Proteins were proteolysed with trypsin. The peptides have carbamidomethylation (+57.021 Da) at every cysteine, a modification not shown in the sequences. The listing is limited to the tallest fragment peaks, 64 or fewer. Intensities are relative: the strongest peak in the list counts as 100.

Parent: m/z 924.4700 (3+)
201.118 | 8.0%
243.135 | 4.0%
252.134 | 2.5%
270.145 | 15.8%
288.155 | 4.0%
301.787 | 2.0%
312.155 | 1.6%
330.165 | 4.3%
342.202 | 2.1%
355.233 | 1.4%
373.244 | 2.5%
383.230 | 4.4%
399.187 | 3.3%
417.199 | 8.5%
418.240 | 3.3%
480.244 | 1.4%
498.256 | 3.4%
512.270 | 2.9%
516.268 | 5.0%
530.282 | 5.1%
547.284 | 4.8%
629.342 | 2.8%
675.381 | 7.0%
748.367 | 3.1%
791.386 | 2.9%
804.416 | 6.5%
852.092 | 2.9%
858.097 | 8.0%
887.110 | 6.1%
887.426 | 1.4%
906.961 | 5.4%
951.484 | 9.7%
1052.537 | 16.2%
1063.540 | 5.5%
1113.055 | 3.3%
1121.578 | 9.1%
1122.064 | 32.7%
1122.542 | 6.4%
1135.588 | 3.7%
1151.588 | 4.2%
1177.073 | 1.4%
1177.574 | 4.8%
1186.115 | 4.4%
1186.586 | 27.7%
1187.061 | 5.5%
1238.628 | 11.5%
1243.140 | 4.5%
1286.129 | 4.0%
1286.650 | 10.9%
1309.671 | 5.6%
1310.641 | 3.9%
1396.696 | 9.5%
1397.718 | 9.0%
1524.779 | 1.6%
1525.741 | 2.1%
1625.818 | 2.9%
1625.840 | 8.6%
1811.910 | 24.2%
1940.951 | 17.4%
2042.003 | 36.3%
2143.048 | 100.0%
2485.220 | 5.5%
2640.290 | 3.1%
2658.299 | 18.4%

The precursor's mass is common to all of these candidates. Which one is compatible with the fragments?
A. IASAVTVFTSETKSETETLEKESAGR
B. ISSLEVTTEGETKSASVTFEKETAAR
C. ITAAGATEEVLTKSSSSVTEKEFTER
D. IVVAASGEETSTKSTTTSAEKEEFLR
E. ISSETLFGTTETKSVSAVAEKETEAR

Answer: B
Matches among the b and y ions: 1 for A, 24 for B, 1 for C, 2 for D and 4 for E.

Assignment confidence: 98%
Marked peaks:
int(LE) 243.135
b3-18 270.145
b3 288.155
int(SLE-18) 312.155
int(SLE) 330.165
int(LEV) 342.202
b4-18 383.230
int(SSLE) 417.199
y4 418.240
b5-18 512.270
b5 530.282
y5 547.284
b6 629.342
y6 675.381
y7 804.416
y8 951.484
y9 1052.537
b21^2 1113.055
y21^2 1121.578
y10 1151.588
y22-18^2 1177.073
b22^2 1177.574
y11 1238.628
y24^2 1286.129
y12 1309.671
y13 1396.696
y14 1524.779
y15 1625.840
y17 1811.910
y18 1940.951
y19 2042.003
y20 2143.048
y25-18 2640.290
y25 2658.299